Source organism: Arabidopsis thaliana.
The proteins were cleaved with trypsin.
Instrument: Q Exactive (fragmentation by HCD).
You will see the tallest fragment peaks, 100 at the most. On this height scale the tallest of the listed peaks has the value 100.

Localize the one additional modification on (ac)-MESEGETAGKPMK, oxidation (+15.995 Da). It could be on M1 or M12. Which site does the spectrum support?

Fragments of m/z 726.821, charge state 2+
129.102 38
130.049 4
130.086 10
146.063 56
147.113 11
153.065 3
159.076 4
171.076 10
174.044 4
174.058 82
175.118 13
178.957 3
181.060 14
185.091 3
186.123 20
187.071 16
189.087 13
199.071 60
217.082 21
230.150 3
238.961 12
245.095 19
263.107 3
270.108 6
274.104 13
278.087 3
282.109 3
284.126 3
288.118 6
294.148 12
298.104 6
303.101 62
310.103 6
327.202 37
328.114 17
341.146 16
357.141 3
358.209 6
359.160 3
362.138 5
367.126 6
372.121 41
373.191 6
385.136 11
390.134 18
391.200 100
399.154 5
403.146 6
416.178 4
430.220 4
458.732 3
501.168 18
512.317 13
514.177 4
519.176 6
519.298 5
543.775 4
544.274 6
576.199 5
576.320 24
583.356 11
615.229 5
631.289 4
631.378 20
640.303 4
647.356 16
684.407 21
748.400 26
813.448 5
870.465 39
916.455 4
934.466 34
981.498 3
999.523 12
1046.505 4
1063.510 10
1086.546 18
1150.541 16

M12 carries the modification: (ac)-MESEGETAGKPM(ox)K. What is seen for b1 at 174.058, b2 at 303.101 and y3 at 391.200 fits M12 and does not fit M1.

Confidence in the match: confident
Ion assignments: y1-H2O at 129.102, y1-NH3 at 130.086, a1 at 146.063, y1 at 147.113, internal-EG-CO at 159.076, b1 at 174.058, internal-GK at 186.123, internal-EG at 187.071, internal-ES-CO at 189.087, internal-ES-H2O at 199.071, internal-ES at 217.082, y2-CH4SO at 230.150, internal-PM(ox) at 245.095, internal-GET-H2O at 270.108, internal-SEG at 274.104, internal-GET at 288.118, y2 at 294.148, b2 at 303.101, y3-CH4SO at 327.202, internal-TAGK at 358.209, a3 at 362.138, b3-H2O at 372.121, y3-H2O at 373.191, b3 at 390.134, y3 at 391.200, internal-ESEG at 403.146, y8-H2O 2+ at 430.220, y9-H2O 2+ at 458.732, b4-H2O at 501.168, y5-CH4SO at 512.317, b4 at 519.176, y4 at 519.298, b5 at 576.199, y5 at 576.320, y6-CH4SO at 583.356, y12-H2O 2+ at 631.289, y12 2+ at 640.303, y6 at 647.356, y7-CH4SO at 684.407, y7 at 748.400, y8-CH4SO at 813.448, y9-CH4SO at 870.465, y9-H2O at 916.455, y9 at 934.466, y10 at 1063.510, y11-CH4SO at 1086.546, y11 at 1150.541